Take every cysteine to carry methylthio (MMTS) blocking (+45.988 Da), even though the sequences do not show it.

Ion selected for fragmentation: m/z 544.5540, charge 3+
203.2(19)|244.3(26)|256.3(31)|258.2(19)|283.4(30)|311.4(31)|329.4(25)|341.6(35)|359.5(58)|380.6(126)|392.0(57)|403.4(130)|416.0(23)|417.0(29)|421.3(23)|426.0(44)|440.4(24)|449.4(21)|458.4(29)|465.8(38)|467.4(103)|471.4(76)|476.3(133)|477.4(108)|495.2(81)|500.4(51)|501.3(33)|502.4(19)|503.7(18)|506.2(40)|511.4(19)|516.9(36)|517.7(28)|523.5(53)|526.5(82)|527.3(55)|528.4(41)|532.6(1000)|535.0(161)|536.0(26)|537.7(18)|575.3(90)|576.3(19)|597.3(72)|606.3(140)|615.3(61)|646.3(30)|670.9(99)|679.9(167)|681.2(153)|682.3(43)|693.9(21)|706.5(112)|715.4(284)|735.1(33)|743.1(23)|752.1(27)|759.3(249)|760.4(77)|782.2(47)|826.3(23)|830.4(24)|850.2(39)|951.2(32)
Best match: DSAM[+15.9949]DKADTCEGQAK, 90%
Formula: C61H102N18O28S3
Measured neutral mass: 1630.640 Da
Residues whose order the peaks leave open: D1-S2, D5-A7, G12-K15
Marked peaks: 203.2: b2 | 256.3: b3-H2O | 392.0: y7^2 | 403.4: y4 | 421.3: b4 | 426.0: b8^2 | 449.4: y8^2 | 467.4: b9-H2O^2 | 532.6: y5 | 606.3: y11^2 or b11-H2O^2 | 615.3: b11^2 | 670.9: y12-H2O^2 | 679.9: y12^2 | 681.2: y6 | 682.3: y6 isotope | 706.5: y13-H2O^2 | 715.4: y13^2

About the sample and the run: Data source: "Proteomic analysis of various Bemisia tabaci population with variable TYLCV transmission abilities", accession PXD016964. Organism(s): Bemisia tabaci. Experimental condition: material: whole adult insects; medium: cotton seedlings. The proteins were cleaved with trypsin. Analysis was carried out on LTQ Orbitrap Velos. Fragments were measured at unit resolution, so match them within 0.5 m/z.